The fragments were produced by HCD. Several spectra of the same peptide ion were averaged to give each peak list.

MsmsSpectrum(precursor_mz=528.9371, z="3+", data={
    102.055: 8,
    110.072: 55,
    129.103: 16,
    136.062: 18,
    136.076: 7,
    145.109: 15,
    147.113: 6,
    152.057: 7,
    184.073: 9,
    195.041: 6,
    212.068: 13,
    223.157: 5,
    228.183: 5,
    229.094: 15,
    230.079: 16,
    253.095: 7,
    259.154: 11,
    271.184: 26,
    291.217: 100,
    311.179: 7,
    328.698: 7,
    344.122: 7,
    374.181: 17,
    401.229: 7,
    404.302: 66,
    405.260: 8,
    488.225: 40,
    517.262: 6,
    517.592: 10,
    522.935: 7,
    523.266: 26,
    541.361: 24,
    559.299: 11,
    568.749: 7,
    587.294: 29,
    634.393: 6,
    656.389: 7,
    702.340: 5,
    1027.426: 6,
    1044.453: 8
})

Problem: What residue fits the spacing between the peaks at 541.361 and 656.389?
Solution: The gap is 115.028, which matches aspartate (D), residue mass 115.027.

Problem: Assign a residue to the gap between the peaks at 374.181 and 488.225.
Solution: The two peaks differ by 114.044; this matches asparagine (N), residue mass 114.043.

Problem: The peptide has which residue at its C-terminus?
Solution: K = lysine.

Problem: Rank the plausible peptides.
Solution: [+144.1021]-NDNVNNNDHIK[+144.1021]
ID confidence: 99%
Other candidates: none in contention

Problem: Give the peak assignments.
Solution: 291.217 [y1], 404.302 [y2], 541.361 [y3], 271.184 [y3^2+], 656.389 [y4], 328.698 [y4^2+], 259.154 [b1], 374.181 [b2], 488.225 [b3], 587.294 [b4], 1044.453 [b8], 1027.426 [b8-NH3], 559.299 [a4], 522.935 [precursor-H2O^3+], 523.266 [precursor-NH3^3+], 229.094 [internal-NN], 230.079 [internal-DN], 253.095 [internal-DH], 344.122 [internal-NND], 110.072 [immonium H], 145.109 [cleaved tag]

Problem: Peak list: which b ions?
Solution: b1, b2, b3, b4 and b8.

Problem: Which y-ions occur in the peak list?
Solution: y1, y2, y3 and y4.

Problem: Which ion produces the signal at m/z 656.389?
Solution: What appears at m/z 656.389 is y4, namely the last 4 residues (DHIK), charge 1+.